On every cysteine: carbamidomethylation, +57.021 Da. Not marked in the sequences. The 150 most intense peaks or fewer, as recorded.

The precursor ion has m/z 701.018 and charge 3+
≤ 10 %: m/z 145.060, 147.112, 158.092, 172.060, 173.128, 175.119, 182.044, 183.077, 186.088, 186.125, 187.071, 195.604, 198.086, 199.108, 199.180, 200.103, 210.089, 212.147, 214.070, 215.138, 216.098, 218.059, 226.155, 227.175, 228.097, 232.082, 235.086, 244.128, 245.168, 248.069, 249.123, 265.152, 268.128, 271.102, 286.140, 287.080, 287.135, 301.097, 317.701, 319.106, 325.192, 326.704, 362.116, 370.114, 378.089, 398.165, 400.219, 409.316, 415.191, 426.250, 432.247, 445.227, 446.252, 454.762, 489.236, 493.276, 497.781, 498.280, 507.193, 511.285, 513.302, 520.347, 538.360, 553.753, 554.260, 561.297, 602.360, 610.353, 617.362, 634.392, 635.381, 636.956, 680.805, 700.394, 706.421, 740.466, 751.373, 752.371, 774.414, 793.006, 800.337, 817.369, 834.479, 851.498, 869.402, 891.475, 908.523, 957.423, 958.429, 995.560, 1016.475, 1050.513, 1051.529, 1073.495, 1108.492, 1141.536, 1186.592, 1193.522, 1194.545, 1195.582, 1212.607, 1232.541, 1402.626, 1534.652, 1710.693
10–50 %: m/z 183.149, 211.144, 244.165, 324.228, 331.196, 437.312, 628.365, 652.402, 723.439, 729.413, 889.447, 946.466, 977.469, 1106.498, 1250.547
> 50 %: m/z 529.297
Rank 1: PLIITNAQGSCGCTVPTSPK
How sure: 99%
Matched intensity: 80%
Species: Flavobacterium johnsoniae
Measured neutral mass: 2100.032 Da
Fragment annotation:
- y1, 147.112
- y2, 244.165
- y3, 331.196
- y4, 432.247
- y5, 529.297
- y5(2+), 265.152
- y6, 628.365
- y7, 729.413
- y8, 889.447
- y8(2+), 445.227
- y9, 946.466
- y10, 1106.498
- y10(2+), 553.753
- y11, 1193.522
- y12, 1250.547
- b2, 211.144
- b3, 324.228
- b4, 437.312
- b5, 538.360
- b6, 652.402
- b7, 723.439
- b8, 851.498
- b9, 908.523
- b10, 995.560
- b12, 1212.607
- y2-H2O, 226.155
- y5-H2O, 511.285
- y6-H2O, 610.353
- y12-H2O, 1232.541
- y13-H2O(2+), 680.805
- b5-H2O, 520.347
- b6-H2O, 634.392
- b6-NH3, 635.381
- b8-NH3, 834.479
- b12-NH3, 1195.582
- a2, 183.149
- a4, 409.316
- internal GS, 145.060
- internal NA-CO, 158.092
- internal NA, 186.088
- internal TN-H2O, 198.086
- internal PT, 199.108
- internal LI-CO, 199.180
- internal AQ, 200.103
- internal IT, 215.138
- internal TN, 216.098
- internal CG, 218.059
- internal LI, 227.175
- internal SC, 248.069
- internal PTS-H2O, 268.128
- internal PTS, 286.140
- internal TNA, 287.135
- internal GCT-H2O, 301.097
- internal GCT, 319.106
- internal CGC, 378.089
- internal ITNA, 400.219
- internal TNAQ, 415.191
- b2+i, 212.147
- y2+i, 245.168
- y10(2+)+i, 554.260

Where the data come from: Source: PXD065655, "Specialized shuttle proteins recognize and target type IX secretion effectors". The sample derives from Flavobacterium johnsoniae. The sample: strain: CJ1827 (streptomycin-resistant derivative of ATCC 17061); material: cell lysate; medium: Casitone Yeast Extract (CYE); extract: anti-GFP co-immunoprecipitation after DSSO cross-linking. Digestion protease: trypsin. Measurements were performed with Q Exactive Plus as the instrument. Processing: isotope clusters collapsed and converted to charge 1; other peaks left as measured.